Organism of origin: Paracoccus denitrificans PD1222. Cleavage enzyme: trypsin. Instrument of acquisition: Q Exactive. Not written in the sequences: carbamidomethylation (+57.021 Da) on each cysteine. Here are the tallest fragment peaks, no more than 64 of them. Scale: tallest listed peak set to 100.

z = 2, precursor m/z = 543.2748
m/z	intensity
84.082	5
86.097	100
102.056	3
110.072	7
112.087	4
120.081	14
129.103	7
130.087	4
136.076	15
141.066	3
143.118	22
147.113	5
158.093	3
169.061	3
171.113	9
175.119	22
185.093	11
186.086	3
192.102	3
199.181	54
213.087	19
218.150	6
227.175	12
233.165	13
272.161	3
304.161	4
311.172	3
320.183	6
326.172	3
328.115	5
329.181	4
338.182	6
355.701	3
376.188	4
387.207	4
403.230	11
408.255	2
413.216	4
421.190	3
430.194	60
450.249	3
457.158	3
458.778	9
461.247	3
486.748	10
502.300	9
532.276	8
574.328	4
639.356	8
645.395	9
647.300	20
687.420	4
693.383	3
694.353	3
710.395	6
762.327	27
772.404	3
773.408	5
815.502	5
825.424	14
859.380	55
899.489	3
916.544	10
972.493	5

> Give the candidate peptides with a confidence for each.
LLPDDEVER
ID confidence: very strong, 99%

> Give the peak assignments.
86.097 [Imm-L/I] | 102.056 [Imm-E] | 112.087 [Imm-R-NH3] | 158.093 [y1-NH3+] | 175.119 [y1+] | 185.093 [internal PD-CO] | 199.181 [a2+] | 213.087 [internal PD] | 227.175 [b2+] | 304.161 [y2+] | 326.172 [internal LPD] | 328.115 [internal PDD] | 403.230 [y3+] | 421.190 [y7-H2O++] | 430.194 [y7++] | 457.158 [internal PDDE] | 532.276 [y4+] | 647.300 [y5+] | 762.327 [y6+] | 859.380 [y7+]
Apparently also in the isolation window: ANPDLLQASR [z=2] - 186.086 [b2+] | 461.247 [y4+] | 574.328 [y5+] | 687.420 [y6+] | 899.489 [y8+]